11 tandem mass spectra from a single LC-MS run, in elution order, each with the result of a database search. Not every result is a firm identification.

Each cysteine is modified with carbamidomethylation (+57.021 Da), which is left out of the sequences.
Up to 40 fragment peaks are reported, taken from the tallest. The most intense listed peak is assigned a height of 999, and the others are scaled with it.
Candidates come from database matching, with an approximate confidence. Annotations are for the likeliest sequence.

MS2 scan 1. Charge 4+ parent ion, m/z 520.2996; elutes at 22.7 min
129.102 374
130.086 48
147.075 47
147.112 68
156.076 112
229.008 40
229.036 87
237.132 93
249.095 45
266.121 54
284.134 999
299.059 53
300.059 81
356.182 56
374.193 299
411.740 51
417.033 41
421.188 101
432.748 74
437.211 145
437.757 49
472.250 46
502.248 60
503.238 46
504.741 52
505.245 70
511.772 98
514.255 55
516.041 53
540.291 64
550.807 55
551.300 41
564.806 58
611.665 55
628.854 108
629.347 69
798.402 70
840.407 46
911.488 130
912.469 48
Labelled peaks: y1-H2O (129.102) | y1-NH3 (130.086) | y1 (147.112) | y8++ (411.740) | precursor-NH3++++ (516.041) | b15+++ (540.291) | b10++ (564.806) | b17+++ (611.665) | b11++ (628.854)
Proposed peptide: KRAVSREDSVKPGAHLTVK
P(correct): 90%

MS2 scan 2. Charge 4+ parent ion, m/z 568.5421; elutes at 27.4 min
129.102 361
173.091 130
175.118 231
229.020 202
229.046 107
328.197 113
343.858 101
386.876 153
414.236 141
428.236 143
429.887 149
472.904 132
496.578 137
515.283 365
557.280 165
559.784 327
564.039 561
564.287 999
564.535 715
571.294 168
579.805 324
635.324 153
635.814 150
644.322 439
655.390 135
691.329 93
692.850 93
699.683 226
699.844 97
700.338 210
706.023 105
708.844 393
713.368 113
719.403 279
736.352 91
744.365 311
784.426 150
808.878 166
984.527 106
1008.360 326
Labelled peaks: y1 (175.118) | b5++ (328.197) | y9+++ (343.858) | y10+++ (386.876) | b7++ (428.236) | y11+++ (429.887) | y12+++ (472.904) | y13+++ (496.578) | y9++ (515.283) | b9++ (557.280) | precursor-H2O++++ (564.039) | precursor-NH3++++ (564.287) | precursor-NH3++++ isotope (564.535) | y10-NH3++ (571.294) | y10++ (579.805) | y11-H2O++ (635.324) | y11-NH3++ (635.814) | y11++ (644.322) | b5 (655.390) | b18+++ (699.683) | y12-H2O++ (699.844) | y12-NH3++ (700.338) | y12++ (708.844) | y13++ (744.365) | b6 (784.426) | y14++ (808.878)
Proposed peptide: KRQLEEAEEEAQRANASRR
P(correct): 90%

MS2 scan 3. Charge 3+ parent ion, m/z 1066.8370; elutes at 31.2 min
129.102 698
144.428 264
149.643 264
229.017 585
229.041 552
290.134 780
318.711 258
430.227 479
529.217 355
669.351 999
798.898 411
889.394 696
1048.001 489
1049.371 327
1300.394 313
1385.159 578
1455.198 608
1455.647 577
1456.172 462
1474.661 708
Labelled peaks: y3 (290.134) | b4 (430.227) | b7 (669.351) | b16++ (798.898) | y10 (889.394) | b22++ (1048.001) | y30++ (1385.159) | b31++ (1455.198) | y16 (1474.661)
Proposed peptide: KTEAPAAPAAQETKSDGAPASDSKPGSSEAAPSS
P(correct): 60%

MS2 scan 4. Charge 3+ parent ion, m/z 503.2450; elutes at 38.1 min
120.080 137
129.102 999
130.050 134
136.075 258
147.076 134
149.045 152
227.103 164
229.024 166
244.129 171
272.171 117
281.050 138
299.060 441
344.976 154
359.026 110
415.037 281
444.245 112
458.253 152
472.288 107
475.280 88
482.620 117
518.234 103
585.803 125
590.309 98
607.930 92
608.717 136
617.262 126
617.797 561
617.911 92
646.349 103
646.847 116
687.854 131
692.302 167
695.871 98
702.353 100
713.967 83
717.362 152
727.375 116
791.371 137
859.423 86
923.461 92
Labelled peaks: b4 (458.253) | b10++ (617.797) | y6 (692.302) | b6 (717.362) | y7-CH4SO (727.375) | y7 (791.371)
Proposed peptide: KLTDCVVM[Oxidation]RDPAS
P(correct): 90%

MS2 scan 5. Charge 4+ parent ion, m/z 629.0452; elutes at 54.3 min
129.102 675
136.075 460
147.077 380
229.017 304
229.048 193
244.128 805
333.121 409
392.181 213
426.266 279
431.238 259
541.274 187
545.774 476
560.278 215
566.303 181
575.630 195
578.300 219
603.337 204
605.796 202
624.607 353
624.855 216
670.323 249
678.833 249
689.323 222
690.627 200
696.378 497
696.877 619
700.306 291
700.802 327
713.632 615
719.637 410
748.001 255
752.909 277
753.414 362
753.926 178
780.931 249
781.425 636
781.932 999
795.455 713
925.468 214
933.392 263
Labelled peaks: y1 (147.077) | y4 (431.238) | b9++ (541.274) | y5 (560.278) | b10++ (605.796) | b11++ (670.323) | y6 (689.323) | y8 (933.392)
Proposed peptide: KM[Oxidation]QAHIQDLEEQLDEEEGARQ
P(correct): 90%

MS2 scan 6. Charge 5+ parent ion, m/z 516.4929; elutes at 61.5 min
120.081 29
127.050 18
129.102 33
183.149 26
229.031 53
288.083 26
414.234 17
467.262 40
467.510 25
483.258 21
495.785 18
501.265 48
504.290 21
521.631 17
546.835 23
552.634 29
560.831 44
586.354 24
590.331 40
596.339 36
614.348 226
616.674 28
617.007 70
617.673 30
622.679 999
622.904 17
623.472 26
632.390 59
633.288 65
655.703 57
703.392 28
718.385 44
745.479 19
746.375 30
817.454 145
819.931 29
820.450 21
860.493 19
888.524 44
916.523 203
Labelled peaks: b4 (414.234) | b5-H2O (483.258) | b5 (501.265) | y15+++ (552.634) | a6 (586.354) | y16+++ (590.331) | b6-H2O (596.339) | b6 (614.348) | y17+++ (622.679) | y6 (633.288) | y18+++ (655.703) | y7 (746.375) | y23+++ (817.454) | y15-NH3++ (819.931) | b16++ (860.493)
Proposed peptide: KAVDSLVPIGRGQRELIIGDRQTG
P(correct): 90%

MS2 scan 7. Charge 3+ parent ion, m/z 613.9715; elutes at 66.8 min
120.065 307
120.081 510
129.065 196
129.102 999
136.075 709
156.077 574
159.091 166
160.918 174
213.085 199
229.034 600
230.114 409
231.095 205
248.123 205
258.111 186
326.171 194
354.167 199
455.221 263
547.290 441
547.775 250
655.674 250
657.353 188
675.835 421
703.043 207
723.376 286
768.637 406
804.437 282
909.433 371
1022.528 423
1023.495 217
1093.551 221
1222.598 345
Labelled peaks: y1 (120.065) | y2-H2O (230.114) | y2-NH3 (231.095) | y2 (248.123) | b8++ (455.221) | b10++ (547.290) | b12++ (675.835) | b13-H2O++ (723.376) | b8 (909.433) | b9 (1022.528) | b10 (1093.551) | b11 (1222.598)
Proposed peptide: KHSQAVEELAEQLEQT
P(correct): 90%

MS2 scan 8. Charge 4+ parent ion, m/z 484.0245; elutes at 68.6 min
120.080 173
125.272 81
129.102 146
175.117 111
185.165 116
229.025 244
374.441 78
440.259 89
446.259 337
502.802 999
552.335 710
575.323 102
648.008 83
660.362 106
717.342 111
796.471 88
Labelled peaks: imm F (120.080) | y1 (175.117) | y7++ (446.259) | y8++ (502.802) | y9++ (552.335)
Proposed peptide: KCVQSNIVLLTQAFRR
P(correct): 90%

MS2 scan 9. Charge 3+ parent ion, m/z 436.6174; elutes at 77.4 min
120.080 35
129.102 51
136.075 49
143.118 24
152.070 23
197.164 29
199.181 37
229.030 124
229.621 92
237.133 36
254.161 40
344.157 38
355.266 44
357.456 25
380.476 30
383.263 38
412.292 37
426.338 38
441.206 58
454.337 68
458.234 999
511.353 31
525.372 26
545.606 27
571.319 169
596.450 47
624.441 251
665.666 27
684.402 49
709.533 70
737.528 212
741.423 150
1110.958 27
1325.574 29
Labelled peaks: y4++ (229.621) | PR internal (254.161) | y3-NH3 (344.157) | b3 (355.266) | IVLG internal (383.263) | y4-NH3 (441.206) | b4 (454.337) | y4 (458.234) | y5 (571.319) | a6 (596.450) | b6 (624.441) | y6 (684.402) | a7 (709.533) | b7 (737.528) | y7 (741.423)
Proposed peptide: KIIVLGLLPRGE
P(correct): 99%

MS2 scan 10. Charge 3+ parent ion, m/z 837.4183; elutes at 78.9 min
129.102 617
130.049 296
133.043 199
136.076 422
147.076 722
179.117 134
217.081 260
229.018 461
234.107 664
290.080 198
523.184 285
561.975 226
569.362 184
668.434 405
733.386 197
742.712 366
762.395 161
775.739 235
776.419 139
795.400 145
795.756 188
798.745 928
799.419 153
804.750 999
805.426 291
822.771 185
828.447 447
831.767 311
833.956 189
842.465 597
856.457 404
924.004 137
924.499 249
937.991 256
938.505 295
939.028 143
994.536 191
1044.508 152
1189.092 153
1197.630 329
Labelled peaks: y1-NH3 (130.049) | imm C(cam) (133.043) | imm Y (136.076) | y1 (147.076) | y2-NH3 (217.081) | y2 (234.107) | y4 (523.184) | b5 (569.362) | b6 (668.434) | b17++ (856.457) | b18++ (937.991) | b19++ (994.536)
Proposed peptide: KIIDVVKTGIEQGSDAGYLCESQ
P(correct): 90%

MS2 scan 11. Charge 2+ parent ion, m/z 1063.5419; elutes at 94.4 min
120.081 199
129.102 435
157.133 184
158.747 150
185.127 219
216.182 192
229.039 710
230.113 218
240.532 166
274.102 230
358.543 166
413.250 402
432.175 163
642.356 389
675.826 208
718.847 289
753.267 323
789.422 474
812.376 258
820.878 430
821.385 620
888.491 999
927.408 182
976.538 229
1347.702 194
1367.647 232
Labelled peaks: imm F (120.081) | y2-H2O (185.127) | TQ internal (230.113) | SAD internal (274.102) | b4 (413.250) | b6 (642.356) | b13-NH3++ (675.826) | b14-H2O++ (718.847) | b7 (789.422) | b16-NH3++ (812.376) | b16++ (820.878) | b16++ isotope (821.385) | b8 (888.491) | b13 (1367.647)
Proposed peptide: KNAVTQFVSSM[Oxidation]SASADVLALA
P(correct): 90%

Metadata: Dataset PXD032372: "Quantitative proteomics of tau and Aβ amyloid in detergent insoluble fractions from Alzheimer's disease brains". Material from Homo sapiens was analysed. Sample details: material: frontal cortex; clinical group: Alzheimer's disease. Enzymatic digestion was performed using Lys-N. Fragmentation was carried out by HCD, with Orbitrap Eclipse as the instrument.